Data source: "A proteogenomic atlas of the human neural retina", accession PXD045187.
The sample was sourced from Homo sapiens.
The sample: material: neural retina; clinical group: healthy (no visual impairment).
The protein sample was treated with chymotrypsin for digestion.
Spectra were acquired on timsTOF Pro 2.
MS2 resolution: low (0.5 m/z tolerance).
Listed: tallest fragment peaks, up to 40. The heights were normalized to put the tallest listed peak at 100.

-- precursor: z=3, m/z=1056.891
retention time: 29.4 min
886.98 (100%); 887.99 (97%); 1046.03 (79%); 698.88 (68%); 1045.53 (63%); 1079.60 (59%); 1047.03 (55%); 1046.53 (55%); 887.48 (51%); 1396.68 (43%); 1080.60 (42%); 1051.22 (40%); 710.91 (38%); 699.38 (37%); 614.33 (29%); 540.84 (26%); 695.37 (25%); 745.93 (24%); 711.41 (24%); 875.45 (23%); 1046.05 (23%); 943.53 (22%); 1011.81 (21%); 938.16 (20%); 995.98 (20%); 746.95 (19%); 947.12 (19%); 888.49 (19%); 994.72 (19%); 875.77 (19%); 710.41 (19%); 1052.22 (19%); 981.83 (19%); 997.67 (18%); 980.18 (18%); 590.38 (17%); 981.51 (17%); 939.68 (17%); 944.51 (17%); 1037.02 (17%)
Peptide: VSGIAGEEQQRGAIPGQAPGSVPGPGLVKDSPL
P(correct): 90%
Modifications: none
Calculated monoisotopic mass: 3167.6575 Da
Matched intensity: 46%
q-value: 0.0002
Observed mass: 3167.651 Da
Fragment matches: b7 614.33, b14++ 698.88, y15++ 710.41, y16++ 745.93, b18++ 875.45, y19++ 886.98, y29+++ 938.16, y20++ or b20-H2O++ 943.53, b10-H2O 981.51, b21++ 995.98, b22-NH3++ or b22-H2O++ 1037.02, b22++ 1046.03, prec-H2O+++ 1051.22, y11 1079.60, y11 isotope 1080.60, b14 1396.68